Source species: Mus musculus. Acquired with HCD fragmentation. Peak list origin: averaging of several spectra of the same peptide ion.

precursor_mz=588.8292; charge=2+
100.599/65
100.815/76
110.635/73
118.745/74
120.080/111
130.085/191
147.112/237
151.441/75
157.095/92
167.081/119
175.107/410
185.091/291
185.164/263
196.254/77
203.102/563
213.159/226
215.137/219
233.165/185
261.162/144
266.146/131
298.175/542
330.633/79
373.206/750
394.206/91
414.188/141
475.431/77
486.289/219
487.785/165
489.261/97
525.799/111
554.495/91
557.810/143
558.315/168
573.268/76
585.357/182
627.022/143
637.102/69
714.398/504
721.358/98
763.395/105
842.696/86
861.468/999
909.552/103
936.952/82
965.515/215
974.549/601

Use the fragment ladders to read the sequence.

The precursor, m/z 588.8292 with charge state 2+, has neutral mass 1175.644 Da.

Start at 19.018 (water plus a proton) and follow the y series from the C-terminus:
y1 147.112: +128.094 = K
y3 373.206: +226.094 = a gap (could be E + P, in either order)
y4 486.289: +113.083 = L/I
y5 585.357: +99.068 = V
y6 714.398: +129.041 = E
y7 861.468: +147.070 = F
y8 974.549: +113.081 = L/I
The gap from the last y ion to the whole peptide (MH+) is 202.10, which corresponds to a gap consistent with T + T

Together the steps give [202.10 Da]LFEVL[226.094 Da]K, with each open stretch written as its mass. L stands for leucine or isoleucine, which have the same mass.

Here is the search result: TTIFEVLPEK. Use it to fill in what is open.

TT weighs 202.095, for the gap of 202.10.
PE weighs 226.095, for the gap of 226.094.
The whole peptide comes to 1175.644 Da, against 1175.644 measured.

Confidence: 0.99
Peaks accounted for: {"y1": 147.112, "y3": 373.206, "y4": 486.289, "y5": 585.357, "y6": 714.398, "y7": 861.468, "y8": 974.549, "b2": 203.102, "y1-NH3": 130.085, "b2-H2O": 185.091, "b3-H2O": 298.175, "a2": 175.107, "VL-CO internal": 185.164, "VL internal": 213.159, "TI internal": 215.137, "IF-CO internal": 233.165, "IF internal": 261.162, "IFEV internal": 489.261, "F immonium": 120.080}